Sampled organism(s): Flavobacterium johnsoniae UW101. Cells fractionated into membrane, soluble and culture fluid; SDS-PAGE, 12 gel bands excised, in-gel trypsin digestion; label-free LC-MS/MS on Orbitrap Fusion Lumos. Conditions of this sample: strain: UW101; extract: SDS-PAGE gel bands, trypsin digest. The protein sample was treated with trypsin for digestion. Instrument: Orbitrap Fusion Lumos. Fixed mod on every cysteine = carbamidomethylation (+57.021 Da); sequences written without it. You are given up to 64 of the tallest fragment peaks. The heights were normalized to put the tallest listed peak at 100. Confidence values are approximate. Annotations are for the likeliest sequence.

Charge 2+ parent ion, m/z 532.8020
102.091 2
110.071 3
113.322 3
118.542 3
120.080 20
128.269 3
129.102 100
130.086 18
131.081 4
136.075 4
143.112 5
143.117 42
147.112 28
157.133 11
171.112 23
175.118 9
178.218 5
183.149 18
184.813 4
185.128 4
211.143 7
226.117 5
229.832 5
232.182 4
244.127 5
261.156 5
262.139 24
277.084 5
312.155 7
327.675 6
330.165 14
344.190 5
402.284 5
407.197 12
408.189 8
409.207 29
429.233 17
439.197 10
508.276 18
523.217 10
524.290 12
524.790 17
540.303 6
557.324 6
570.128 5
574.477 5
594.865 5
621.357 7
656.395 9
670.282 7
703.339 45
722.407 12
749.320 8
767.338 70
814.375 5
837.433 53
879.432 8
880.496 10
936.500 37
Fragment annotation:
mz,ion
120.080,Imm-F
129.102,y1-H2O
130.086,y1-NH3
147.112,y1
211.143,b2-NH3
244.127,y2-H2O
262.139,y2
312.155,int. DTI-H2O
330.165,int. DTI
409.207,y3
429.233,int. VDTI
508.276,y4
524.290,p-NH3²⁺
540.303,b5-NH3
557.324,b5
621.357,y5
656.395,b6
722.407,y6
837.433,y7
936.500,y8
Sequence: KVDTIVFDK
ID confidence: 99%
Modifications: none | Elemental formula: C49H81N11O15 | Monoisotopic mass: 1063.5914 Da | Mass error: -1.8 ppm | Bond coverage: 8 of 8 | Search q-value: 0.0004 | Protein match: Copper-exporting ATPase (Fjoh_2536, A5FGV9) | Residues: 493-501 | Species: Flavobacterium johnsoniae | Observed mass: 1063.589 Da | Stretches of unproven order: none